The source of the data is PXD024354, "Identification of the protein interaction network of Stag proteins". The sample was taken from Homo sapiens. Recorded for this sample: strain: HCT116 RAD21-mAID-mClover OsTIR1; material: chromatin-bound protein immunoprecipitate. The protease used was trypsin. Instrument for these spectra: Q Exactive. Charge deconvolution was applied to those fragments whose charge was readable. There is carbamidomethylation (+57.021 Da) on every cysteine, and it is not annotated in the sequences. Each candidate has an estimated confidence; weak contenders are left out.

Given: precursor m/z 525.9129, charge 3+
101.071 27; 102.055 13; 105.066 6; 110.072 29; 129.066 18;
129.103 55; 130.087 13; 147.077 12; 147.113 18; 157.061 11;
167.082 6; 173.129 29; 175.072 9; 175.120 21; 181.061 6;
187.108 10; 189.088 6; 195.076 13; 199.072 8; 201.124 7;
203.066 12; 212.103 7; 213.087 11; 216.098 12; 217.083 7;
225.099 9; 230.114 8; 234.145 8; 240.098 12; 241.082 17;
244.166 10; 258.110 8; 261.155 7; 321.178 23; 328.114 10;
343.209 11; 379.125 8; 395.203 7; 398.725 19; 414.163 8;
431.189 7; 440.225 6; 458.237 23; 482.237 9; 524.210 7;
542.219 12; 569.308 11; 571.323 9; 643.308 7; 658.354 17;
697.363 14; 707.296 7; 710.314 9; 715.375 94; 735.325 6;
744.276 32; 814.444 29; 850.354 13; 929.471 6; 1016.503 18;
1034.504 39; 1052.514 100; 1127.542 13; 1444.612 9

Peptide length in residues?
It has 15 residues.

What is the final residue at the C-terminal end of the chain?
Lysine [K].

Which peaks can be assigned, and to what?
147.113 -> y1 +K, 234.145 -> y2 +S, 321.178 -> y3 +S, 458.237 -> y4 +H, 571.323 -> y5 +L, 658.354 -> y6 +S, 715.375 -> y7 +G, 814.444 -> y8 +V, 929.471 -> y9 +D, 1016.503 -> y10 +S, 258.110 -> b2 +QE, 129.103 -> y1-H2O, 130.087 -> y1-NH3, 440.225 -> y4-H2O, 697.363 -> y7-H2O, 1127.542 -> y11-NH3, 240.098 -> b2-H2O, 241.082 -> b2-NH3, 328.114 -> b3-NH3, 414.163 -> b4-H2O, 542.219 -> b5-H2O, 744.276 -> b7-H2O, 101.071 -> a1, 230.114 -> a2, 147.077 -> internal-SS-CO, 157.061 -> internal-SS-H2O, 173.129 -> internal-SL-CO, 175.072 -> internal-SS, 189.088 -> internal-ES-CO, 199.072 -> internal-ES-H2O, 201.124 -> internal-SL, 203.066 -> internal-SD, 216.098 -> internal-SQ, 217.083 -> internal-ES, 225.099 -> internal-HS, 395.203 -> internal-GSLH, 102.055 -> imm. E, 110.072 -> imm. H

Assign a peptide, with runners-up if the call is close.
QESSQSDVGSLHSSK, near certain

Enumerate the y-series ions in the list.
y1, y2, y3, y4, y5, y6, y7, y8, y9 and y10.

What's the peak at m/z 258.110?
At m/z 258.110: b2, corresponding to the first 2 residues (QE), charge 1+.

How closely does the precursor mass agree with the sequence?
Referenced to the computed m/z of 525.9130, the error is -0.2 ppm.

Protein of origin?
Transcription factor 7-like 2 (TCF7L2, Q9NQB0), residues 321 to 335.